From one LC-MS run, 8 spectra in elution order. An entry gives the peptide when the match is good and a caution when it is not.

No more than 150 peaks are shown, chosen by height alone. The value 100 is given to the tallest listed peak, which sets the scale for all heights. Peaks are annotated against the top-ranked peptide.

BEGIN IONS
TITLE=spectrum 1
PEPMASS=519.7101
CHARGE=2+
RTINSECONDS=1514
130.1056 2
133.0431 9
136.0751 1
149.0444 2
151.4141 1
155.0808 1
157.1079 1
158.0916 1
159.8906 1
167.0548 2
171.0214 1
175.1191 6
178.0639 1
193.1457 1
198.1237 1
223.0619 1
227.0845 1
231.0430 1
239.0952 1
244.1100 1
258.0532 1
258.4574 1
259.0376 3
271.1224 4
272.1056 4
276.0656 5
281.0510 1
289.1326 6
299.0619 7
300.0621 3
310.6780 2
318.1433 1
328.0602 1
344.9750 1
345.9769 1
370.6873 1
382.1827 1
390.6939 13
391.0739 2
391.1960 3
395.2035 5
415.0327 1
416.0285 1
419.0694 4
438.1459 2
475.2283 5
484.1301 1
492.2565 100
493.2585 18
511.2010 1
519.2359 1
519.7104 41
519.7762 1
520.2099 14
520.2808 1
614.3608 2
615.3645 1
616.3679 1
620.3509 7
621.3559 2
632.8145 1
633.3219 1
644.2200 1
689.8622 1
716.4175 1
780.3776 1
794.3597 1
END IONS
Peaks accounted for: 133.04 immonium C(cam) | 136.08 immonium Y | 155.08 int. PG | 157.11 y1-H2O | 158.09 y1-NH3 | 175.12 y1 | 231.04 a2 | 259.04 b2 | 276.07 int. DC(+57.02) | 289.13 int. C(+57.02)K | 310.68 y5++ | 318.14 int. PGY | 382.18 y6-NH3++ | 390.69 y6++ | 391.07 a3 | 391.20 y6++ M+1 | 395.20 y3 | 419.07 b3 | 475.23 y4-NH3 | 492.26 y4 | 493.26 y4 M+1 | 511.20 prec-NH3++ | 519.71 prec++ | 520.21 prec++ M+1 | 620.35 y5 | 621.36 y5 M+1 | 644.22 b5 | 780.38 y6
Top candidate: C(+39.99)DC(+57.02)KPGYR (confidence 0.75)

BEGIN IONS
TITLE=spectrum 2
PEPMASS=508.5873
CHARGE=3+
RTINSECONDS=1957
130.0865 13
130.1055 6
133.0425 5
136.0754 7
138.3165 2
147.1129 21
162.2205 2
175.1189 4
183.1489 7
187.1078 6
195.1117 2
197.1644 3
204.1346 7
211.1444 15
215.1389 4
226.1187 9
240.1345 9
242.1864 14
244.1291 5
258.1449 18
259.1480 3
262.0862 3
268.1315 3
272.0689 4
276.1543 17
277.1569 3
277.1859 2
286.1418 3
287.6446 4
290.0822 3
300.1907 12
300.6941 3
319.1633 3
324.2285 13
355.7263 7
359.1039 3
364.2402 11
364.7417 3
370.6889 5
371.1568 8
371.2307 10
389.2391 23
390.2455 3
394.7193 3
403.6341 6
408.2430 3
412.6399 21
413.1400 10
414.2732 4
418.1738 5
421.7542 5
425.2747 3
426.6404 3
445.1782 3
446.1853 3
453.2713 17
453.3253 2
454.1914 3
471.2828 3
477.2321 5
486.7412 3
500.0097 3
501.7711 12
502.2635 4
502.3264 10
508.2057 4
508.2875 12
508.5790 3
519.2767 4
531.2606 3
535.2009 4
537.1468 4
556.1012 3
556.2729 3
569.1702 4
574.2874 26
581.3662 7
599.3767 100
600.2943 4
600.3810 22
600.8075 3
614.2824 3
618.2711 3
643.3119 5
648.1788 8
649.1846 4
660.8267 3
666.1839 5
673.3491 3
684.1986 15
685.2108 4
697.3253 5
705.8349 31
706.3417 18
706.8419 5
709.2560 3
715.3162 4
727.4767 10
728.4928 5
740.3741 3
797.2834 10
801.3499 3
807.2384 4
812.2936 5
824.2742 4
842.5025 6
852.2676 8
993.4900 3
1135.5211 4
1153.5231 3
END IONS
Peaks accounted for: 130.09 y1-NH3 | 133.04 immonium C(cam) | 147.11 y1 | 183.15 int. PL-CO | 211.14 int. PL | 242.19 b2 | 244.13 int. DK | 258.14 y2-H2O | 259.15 y2-H2O M+1 | 262.09 int. EC(+57.02)-CO | 272.07 int. EC(+57.02)-H2O | 276.15 y2 | 277.16 y2 M+1 | 290.08 int. EC(+57.02) | 300.19 y5++ | 300.69 y5++ M+1 | 324.23 int. PLL | 355.73 y6-NH3++ | 364.24 y6++ | 364.74 y6++ M+1 | 371.23 b3 | 389.24 y3 | 390.25 y3 M+1 | 418.17 int. KEC(+57.02) | 421.75 y7++ | 453.27 int. PLLE | 454.19 b7-H2O++ | 502.33 y4 | 531.26 b4 | 556.10 int. EC(+57.02)C(+47.98)D | 569.17 int. KEC(+57.02)C(+47.98) | 581.37 y5-H2O | 599.38 y5 | 600.38 y5 M+1 | 697.33 y11-NH3++ | 705.83 y11++ | 706.34 y11++ M+1 | 706.84 y11++ M+2 | 727.48 y6 | 797.28 b6 | 842.50 y7 | 993.49 y8 | 1135.52 b9 | 1153.52 y9
Top candidate: LKEC(+57.02)C(+47.98)DKPLLEK (confidence 0.90)
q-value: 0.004
Residues whose order the peaks leave open: none

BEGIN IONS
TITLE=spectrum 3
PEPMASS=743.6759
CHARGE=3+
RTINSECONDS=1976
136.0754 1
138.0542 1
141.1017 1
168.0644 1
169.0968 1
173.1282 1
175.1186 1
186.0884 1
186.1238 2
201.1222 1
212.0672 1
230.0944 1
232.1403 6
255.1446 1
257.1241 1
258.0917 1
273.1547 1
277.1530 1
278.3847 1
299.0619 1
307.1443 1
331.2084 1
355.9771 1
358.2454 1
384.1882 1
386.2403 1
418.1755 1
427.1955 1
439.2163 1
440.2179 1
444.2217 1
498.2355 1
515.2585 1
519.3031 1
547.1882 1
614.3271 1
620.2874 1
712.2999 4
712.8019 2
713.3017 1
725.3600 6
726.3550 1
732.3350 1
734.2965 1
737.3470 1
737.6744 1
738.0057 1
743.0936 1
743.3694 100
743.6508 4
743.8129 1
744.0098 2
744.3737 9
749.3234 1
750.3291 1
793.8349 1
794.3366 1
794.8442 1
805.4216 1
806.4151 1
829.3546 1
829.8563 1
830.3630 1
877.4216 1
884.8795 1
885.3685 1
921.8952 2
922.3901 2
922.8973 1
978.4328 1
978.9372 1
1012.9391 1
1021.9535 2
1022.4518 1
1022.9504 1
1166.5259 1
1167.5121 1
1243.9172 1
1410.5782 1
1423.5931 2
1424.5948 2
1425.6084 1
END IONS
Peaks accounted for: 136.08 immonium Y | 169.10 b2-NH3 | 173.13 int. SL-CO | 175.12 y1 | 186.09 int. GQ | 186.12 b2 | 201.12 int. SL | 230.09 int. PC(+57.02)-CO | 232.14 y2 | 255.14 b3-H2O | 257.12 int. GQA | 258.09 int. PC(+57.02) | 273.15 b3 | 277.15 b6-H2O++ | 331.21 y3 | 358.25 a4 | 386.24 b4 | 418.18 int. KEC(+57.02) | 439.22 y7++ | 620.29 y5 | 712.30 y12++ | 712.80 y12++ M+1 | 713.30 y12++ M+2 | 737.35 prec-H2O+++ | 737.67 prec-NH3+++ | 738.01 prec-NH3+++ M+1 | 749.32 y6 | 750.33 y6 M+1 | 793.83 y13++ | 794.34 y13++ M+1 | 794.84 y13++ M+2 | 805.42 b8 | 829.35 y14++ | 829.86 y14++ M+1 | 830.36 y14++ M+2 | 877.42 y7 | 884.88 b16++ | 921.90 y16++ | 922.39 y16++ M+1 | 922.90 y16++ M+2 | 978.43 y17++ | 978.94 y17++ M+1 | 1012.94 y18-H2O++ | 1021.95 y18++ | 1022.45 y18++ M+1 | 1022.95 y18++ M+2 | 1166.53 y10 | 1423.59 y12 | 1424.59 y12 M+1 | 1425.61 y12 M+2
Top candidate: GKSLGQAYPC(+57.02)SSDKEC(+57.02)EVGR picked at isotope +1 (confidence 0.99)
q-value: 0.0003
Residues whose order the peaks leave open: G1-K2, G5-Q6, P9-C10, S11-D13

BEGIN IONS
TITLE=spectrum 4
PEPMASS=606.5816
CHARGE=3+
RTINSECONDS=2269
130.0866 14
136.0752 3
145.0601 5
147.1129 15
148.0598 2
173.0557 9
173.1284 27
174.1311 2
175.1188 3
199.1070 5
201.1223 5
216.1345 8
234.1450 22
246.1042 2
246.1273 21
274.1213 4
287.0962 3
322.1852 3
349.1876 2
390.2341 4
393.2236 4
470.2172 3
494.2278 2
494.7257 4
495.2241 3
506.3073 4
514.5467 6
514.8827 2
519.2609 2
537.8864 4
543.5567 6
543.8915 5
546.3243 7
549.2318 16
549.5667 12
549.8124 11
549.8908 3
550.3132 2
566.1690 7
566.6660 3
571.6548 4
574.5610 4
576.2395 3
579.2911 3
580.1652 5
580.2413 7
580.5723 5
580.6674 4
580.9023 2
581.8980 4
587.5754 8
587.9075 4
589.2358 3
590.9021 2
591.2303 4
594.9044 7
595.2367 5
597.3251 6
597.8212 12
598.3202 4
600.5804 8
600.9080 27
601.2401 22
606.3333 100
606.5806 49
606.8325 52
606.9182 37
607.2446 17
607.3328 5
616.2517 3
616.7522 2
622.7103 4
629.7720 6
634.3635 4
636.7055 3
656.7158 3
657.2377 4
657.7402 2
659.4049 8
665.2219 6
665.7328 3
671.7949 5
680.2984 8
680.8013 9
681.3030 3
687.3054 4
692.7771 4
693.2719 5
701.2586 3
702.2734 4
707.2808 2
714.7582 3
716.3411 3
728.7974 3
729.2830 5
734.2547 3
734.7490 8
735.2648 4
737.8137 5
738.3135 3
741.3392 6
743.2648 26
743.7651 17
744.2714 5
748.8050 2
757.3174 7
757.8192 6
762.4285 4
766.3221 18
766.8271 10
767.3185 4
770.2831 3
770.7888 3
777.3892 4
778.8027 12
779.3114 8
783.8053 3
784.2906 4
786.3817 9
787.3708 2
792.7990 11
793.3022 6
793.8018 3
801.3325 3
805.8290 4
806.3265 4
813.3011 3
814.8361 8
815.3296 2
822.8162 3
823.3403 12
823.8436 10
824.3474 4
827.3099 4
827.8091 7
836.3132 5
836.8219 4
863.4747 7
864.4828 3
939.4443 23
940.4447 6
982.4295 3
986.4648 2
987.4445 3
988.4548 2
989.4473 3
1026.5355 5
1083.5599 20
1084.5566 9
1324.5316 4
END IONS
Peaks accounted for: 130.09 y1-NH3 | 145.06 a2 | 147.11 y1 | 173.06 b2 | 216.13 y2-H2O | 234.15 y2 | 287.10 b3 | 390.23 y4 | 546.32 y6 | 549.23 y16+++ | 549.57 y16+++ M+1 | 587.58 y17+++ | 587.91 y17+++ M+1 | 600.58 prec-H2O+++ | 600.91 prec-NH3+++ | 601.24 prec-NH3+++ M+1 | 606.58 prec+++ | 606.92 prec+++ M+1 | 629.77 y12++ | 659.40 y7 | 680.30 y13++ | 680.80 y13++ M+1 | 681.30 y13++ M+2 | 737.81 y14++ | 738.31 y14++ M+1 | 757.32 y15-H2O++ | 757.82 y15-H2O++ M+1 | 766.32 y15++ | 766.83 y15++ M+1 | 814.84 y16-NH3++ | 823.34 y16++ | 823.84 y16++ M+1 | 824.35 y16++ M+2
Top candidate: GDNGDTAC(+57.02)SNEIGVGVSK plus a calcium ion in place of two protons (+37.947 Da), site not determined (confidence 0.90)

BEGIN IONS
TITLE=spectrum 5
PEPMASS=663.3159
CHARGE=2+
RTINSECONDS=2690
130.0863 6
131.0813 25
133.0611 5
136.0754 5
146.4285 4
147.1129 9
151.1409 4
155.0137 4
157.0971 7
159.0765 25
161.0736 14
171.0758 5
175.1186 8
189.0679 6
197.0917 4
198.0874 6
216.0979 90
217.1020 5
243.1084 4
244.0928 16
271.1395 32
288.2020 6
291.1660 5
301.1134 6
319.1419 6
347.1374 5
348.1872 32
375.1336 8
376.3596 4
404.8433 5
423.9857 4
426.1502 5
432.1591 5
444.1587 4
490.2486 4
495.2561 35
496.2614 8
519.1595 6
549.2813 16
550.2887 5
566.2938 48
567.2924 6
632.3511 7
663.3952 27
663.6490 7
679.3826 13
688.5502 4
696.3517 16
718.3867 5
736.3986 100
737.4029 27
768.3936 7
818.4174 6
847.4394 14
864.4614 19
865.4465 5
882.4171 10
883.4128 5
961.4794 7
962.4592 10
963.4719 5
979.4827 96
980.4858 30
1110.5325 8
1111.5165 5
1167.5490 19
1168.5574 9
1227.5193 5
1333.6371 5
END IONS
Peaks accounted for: 130.09 y1-NH3 | 131.08 a2 | 147.11 y1 | 159.08 b2 | 161.07 int. GM-CO | 189.07 int. GM | 198.09 b3-H2O | 216.10 b3 | 217.10 b3 M+1 | 244.09 int. N(+0.98)Q | 291.17 y3 | 301.11 int. N(+0.98)QG | 319.14 a4 | 347.14 b4 | 348.19 y4 | 375.13 int. MN(+0.98)Q | 444.16 b5-H2O | 490.25 y10++ | 495.26 y5 | 496.26 y5 M+1 | 566.29 y6 | 567.29 y6 M+1 | 679.38 y7 | 718.39 y8-H2O | 736.40 y8 | 737.40 y8 M+1 | 847.44 y9-NH3 | 864.46 y9 | 961.48 y10-H2O | 962.46 y10-NH3 | 979.48 y10 | 980.49 y10 M+1 | 1110.53 y11 | 1167.55 y12 | 1168.56 y12 M+1
Top candidate: SAGMN(+0.98)QGLAFGGSK (confidence 0.98)
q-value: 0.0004
Residues whose order the peaks leave open: S1-A2, G12-S13

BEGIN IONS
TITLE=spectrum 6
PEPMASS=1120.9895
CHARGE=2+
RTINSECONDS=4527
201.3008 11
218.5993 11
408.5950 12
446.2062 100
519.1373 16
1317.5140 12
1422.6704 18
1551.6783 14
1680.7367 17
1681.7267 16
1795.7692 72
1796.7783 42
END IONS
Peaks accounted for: 446.21 y4 | 1422.67 b13 | 1551.68 b14 | 1680.74 b15 | 1681.73 b15 M+1 | 1795.77 b16 | 1796.78 b16 M+1
Top candidate: AASGAERPDFC(+57.02)FLEEDPGLC(+57.02) (confidence 0.60)

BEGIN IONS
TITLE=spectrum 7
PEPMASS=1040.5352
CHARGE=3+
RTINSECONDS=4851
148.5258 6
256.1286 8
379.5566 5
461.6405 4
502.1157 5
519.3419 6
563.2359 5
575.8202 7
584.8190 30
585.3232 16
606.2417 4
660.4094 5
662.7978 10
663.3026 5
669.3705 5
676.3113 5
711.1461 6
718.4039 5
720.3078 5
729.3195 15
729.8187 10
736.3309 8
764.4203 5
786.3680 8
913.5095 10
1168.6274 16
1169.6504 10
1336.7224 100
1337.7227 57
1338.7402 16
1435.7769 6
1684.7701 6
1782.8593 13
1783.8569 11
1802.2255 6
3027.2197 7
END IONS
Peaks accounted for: 256.13 int. PGT | 563.24 b10-H2O++ | 575.82 y12-H2O++ | 584.82 y12++ | 585.32 y12++ M+1 | 718.40 y15++ | 720.31 b12-H2O++ | 729.32 b12++ | 729.82 b12++ M+1 | 913.51 y9 | 1168.63 y12 | 1336.72 y14 | 1337.72 y14 M+1 | 1435.78 y15 | 1782.86 b15 | 1783.86 b15 M+1
Top candidate: FVSPEQHAC(+57.02)SWQLLVPAPGTPTGGELALR picked at isotope +1 (confidence 0.60)

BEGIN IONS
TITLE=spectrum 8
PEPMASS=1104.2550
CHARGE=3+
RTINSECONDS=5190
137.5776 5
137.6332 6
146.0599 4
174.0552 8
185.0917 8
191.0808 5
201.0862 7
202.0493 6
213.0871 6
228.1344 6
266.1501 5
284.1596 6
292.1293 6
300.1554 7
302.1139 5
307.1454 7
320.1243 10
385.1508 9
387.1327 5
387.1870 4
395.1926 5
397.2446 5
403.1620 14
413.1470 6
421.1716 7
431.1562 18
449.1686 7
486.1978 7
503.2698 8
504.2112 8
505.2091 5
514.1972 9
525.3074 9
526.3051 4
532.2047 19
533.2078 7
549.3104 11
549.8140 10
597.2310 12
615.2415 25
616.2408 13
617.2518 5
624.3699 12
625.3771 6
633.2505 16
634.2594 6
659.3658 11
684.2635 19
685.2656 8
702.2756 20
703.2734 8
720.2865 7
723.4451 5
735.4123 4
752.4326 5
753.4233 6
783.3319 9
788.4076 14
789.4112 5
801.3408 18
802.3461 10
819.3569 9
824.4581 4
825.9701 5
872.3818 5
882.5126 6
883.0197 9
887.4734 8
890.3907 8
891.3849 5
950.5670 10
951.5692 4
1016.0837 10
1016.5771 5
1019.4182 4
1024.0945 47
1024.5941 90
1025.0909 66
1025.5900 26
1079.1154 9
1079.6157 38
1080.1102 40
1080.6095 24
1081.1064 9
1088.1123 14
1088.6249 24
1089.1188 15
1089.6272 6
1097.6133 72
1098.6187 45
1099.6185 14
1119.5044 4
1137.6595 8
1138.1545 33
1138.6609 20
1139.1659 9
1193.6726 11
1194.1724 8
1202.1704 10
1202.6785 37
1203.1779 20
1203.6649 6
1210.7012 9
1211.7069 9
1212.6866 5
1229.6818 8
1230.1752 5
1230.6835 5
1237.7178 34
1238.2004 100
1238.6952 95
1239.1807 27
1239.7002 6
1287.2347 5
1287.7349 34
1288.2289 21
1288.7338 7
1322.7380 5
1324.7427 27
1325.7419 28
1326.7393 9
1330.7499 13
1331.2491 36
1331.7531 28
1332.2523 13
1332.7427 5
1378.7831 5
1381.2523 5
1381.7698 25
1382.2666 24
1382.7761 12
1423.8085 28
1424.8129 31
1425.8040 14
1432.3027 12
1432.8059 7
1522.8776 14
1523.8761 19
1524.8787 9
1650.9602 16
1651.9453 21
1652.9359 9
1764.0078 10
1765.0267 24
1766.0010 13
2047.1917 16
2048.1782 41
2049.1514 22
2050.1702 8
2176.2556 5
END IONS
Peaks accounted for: 213.09 b2-H2O | 266.15 int. PSV-H2O | 284.16 int. PSV | 300.16 int. VAE | 307.15 y2 | 387.19 int. SVAE | 397.24 int. PSVL | 421.17 a3 | 431.16 b3-H2O | 449.17 b3 | 503.27 y4 | 532.20 b4-H2O | 533.21 b4-H2O M+1 | 549.31 y9++ | 549.81 y9++ M+1 | 624.37 int. PSVLQV | 625.38 int. PSVLQV M+1 | 633.25 b5-H2O | 634.26 b5-H2O M+1 | 659.37 y5 | 720.29 b6-H2O | 753.42 y13-NH3++ | 788.41 y6 | 789.41 y6 M+1 | 819.36 b7-H2O | 825.97 y14++ | 882.51 y15++ | 883.02 y15++ M+1 | 887.47 y7 | 890.39 b8-H2O | 1019.42 b9-H2O | 1024.09 y18++ | 1024.59 y18++ M+1 | 1025.09 y18++ M+2 | 1025.59 y18++ M+3 | 1079.12 y19-H2O++ | 1079.62 y9-H2O | 1080.61 y9-H2O M+1 | 1088.11 y19++ | 1097.61 y9 | 1098.62 y9 M+1 | 1099.62 y9 M+2 | 1137.66 y20++ | 1193.67 y10-NH3 | 1202.17 y21++ | 1210.70 y10 | 1211.71 y10 M+1 | 1237.72 y22++ | 1287.23 y23++ | 1324.74 y11 | 1325.74 y11 M+1 | 1326.74 y11 M+2 | 1330.75 y24++ | 1331.25 y24++ M+1 | 1331.75 y24++ M+2 | 1332.25 y24++ M+3 | 1381.25 y25++ | 1423.81 y12 | 1424.81 y12 M+1 | 1425.80 y12 M+2 | 1522.88 y13 | 1523.88 y13 M+1 | 1524.88 y13 M+2 | 1650.96 y14 | 1764.01 y15 | 2047.19 y18
Top candidate: ETW(+31.99)TTSVAEVQPSVLQVVNLPLVERPVC(+57.02)K (confidence 0.90)
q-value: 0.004
Residues whose order the peaks leave open: E1-W3, P12-V14, P21-L22, P26-V27, C28-K29

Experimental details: Organism(s): Mus musculus. The protease used was trypsin. Recorded with HCD fragmentation (instrument: Q Exactive).